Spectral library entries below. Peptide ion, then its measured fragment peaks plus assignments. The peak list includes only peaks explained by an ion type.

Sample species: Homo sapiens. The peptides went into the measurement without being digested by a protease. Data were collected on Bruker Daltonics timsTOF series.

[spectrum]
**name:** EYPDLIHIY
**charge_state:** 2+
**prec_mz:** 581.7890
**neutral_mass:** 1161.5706
|| mass/charge || Intensity || assignment ||
|| 251.148 || 3 || internal-IH ||
|| 265.115 || 12 || a2 ||
|| 326.170 || 7 || internal-PDL ||
|| 364.228 || 3 || internal-LIH ||
|| 426.733 || 3 || y7-H2O++ ||
|| 432.218 || 20 || y3 ||
|| 439.254 || 8 || internal-PDLI ||
|| 477.314 || 3 || internal-LIHI ||
|| 479.257 || 8 || internal-DLIH ||
|| 545.306 || 3 || y4 ||
|| 576.308 || 49 || internal-PDLIH ||
|| 658.386 || 9 || y5 ||
|| 689.396 || 20 || internal-PDLIHI ||
|| 773.415 || 37 || y6 ||
|| 870.462 || 100 || y7 ||
Conf.: confident

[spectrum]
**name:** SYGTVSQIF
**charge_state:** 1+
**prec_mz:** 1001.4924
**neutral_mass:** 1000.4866
|| mass/charge || Intensity || assignment ||
|| 409.167 || 34 || b4 ||
|| 480.237 || 44 || a5 ||
|| 490.225 || 76 || b5-H2O ||
|| 508.233 || 24 || b5 ||
|| 577.258 || 30 || b6-H2O ||
|| 705.315 || 93 || b7-H2O ||
|| 723.324 || 100 || b7 ||
|| 808.413 || 23 || a8 ||
|| 818.397 || 68 || b8-H2O ||
|| 836.410 || 87 || b8 ||
|| 983.466 || 47 || p-H2O ||
Conf.: confident

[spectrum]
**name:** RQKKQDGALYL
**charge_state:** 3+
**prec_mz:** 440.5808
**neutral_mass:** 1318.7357
|| mass/charge || Intensity || assignment ||
|| 285.159 || 1 || b2 ||
|| 295.159 || 4 || y2 ||
|| 413.259 || 3 || b3 ||
|| 447.746 || 2 || b8-H2O++ ||
|| 504.288 || 5 || b9-H2O++ ||
|| 504.785 || 9 || b9-NH3++ ||
|| 541.347 || 4 || b4 ||
|| 669.413 || 4 || b5 ||
|| 784.437 || 4 || b6 ||
|| 841.459 || 2 || b7 ||
|| 884.488 || 6 || a8 ||
|| 895.476 || 9 || b8-NH3 ||
|| 912.498 || 39 || b8 ||
|| 997.593 || 38 || a9 ||
|| 1025.587 || 100 || b9 ||
|| 1160.642 || 24 || a10 ||
|| 1170.615 || 6 || b10-H2O ||
|| 1188.636 || 50 || b10 ||
Conf.: confident